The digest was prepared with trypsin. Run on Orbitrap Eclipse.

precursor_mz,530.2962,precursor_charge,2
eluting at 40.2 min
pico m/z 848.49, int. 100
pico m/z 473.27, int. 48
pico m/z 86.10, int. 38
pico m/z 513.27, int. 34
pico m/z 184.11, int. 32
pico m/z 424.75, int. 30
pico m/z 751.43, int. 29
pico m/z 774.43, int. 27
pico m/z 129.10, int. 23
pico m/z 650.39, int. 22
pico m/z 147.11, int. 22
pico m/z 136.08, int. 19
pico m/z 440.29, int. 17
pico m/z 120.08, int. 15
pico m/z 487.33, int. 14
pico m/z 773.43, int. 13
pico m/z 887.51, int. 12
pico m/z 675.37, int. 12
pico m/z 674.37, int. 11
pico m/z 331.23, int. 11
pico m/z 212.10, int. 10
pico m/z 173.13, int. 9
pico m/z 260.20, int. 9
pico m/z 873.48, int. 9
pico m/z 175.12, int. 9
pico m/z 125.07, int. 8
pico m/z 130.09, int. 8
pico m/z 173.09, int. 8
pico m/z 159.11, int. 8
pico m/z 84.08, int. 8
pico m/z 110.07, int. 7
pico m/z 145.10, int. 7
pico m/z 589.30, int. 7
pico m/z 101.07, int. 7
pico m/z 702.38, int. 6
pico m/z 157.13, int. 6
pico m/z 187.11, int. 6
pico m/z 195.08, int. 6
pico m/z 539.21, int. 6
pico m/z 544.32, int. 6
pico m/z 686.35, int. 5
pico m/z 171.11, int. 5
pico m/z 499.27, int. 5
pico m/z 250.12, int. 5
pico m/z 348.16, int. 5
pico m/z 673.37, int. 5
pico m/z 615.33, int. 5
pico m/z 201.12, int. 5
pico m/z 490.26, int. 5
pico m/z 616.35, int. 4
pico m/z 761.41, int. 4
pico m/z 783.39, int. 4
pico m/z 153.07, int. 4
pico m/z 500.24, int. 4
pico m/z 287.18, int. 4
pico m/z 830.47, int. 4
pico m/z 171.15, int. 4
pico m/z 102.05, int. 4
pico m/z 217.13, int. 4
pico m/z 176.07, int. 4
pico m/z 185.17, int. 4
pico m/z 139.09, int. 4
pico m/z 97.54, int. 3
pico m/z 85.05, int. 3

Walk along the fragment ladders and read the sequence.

The precursor appears at m/z 530.2962 with charge 2+; its neutral mass is 1058.578 Da.

y series, reading in from the C-terminus, initial value water plus a proton (19.018):
y1 147.11: +128.09 = K
y2 260.20: +113.09 = L/I
y3 331.23: +71.03 = A
y(n) 487.33: +156.10 = a gap that could be R, or G + V
y(n) 650.39: +163.06 = Y
y(n) 751.43: +101.04 = T
y(n) 848.49: +97.06 = P
From the final y ion to the full peptide (MH+): 211.10 = a gap that could be N + P

From these steps alone: {211.10}PTY{156.10}ALK. Leu and Ile weigh the same, so both are written L.

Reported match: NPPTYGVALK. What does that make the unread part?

NP accounts for the 211.10 gap (calc. 211.096).
GV accounts for the 156.10 gap (calc. 156.090).
Total: 1058.576 Da calculated, 1058.578 Da from the precursor.

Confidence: secure
Fragment annotation: [(84.08, "imm K-17"), (86.10, "imm L/I"), (129.10, "y1-18"), (130.09, "y1-17"), (136.08, "imm Y"), (147.11, "y1"), (171.11, "int VA"), (184.11, "a2"), (195.08, "b2-17"), (212.10, "b2"), (260.20, "y2"), (331.23, "y3"), (424.75, "y8^2+"), (473.27, "y9^2+"), (487.33, "y5"), (589.30, "int PTYGVA"), (650.39, "y6"), (751.43, "y7"), (848.49, "y8")]